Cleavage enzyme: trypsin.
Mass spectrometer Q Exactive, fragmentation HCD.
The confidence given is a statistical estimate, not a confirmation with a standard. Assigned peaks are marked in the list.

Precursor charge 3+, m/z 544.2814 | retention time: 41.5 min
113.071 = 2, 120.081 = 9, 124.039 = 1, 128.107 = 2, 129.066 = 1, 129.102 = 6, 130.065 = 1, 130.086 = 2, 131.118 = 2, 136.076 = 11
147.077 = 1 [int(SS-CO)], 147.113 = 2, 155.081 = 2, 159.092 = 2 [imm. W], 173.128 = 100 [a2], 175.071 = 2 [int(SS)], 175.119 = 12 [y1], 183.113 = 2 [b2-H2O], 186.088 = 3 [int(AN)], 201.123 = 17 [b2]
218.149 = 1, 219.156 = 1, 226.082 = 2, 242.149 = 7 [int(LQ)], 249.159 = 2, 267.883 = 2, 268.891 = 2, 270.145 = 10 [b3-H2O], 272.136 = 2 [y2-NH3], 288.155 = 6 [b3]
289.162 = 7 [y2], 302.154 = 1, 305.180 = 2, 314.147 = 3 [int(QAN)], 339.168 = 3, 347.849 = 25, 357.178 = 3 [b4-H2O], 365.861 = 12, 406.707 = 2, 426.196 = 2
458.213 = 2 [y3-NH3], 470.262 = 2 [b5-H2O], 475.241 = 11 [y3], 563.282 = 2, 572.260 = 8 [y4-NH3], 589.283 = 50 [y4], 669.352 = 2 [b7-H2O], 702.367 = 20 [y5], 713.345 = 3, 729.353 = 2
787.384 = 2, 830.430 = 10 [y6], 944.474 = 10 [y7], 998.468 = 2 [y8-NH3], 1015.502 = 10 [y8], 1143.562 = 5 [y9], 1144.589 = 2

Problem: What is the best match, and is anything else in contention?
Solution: SISSLQANQINWNR [secure, 99%]

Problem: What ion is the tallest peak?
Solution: That peak, m/z 173.128, is a2: the first 2 residues (SI), charge 1+, minus CO.

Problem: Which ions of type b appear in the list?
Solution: b2 and b3.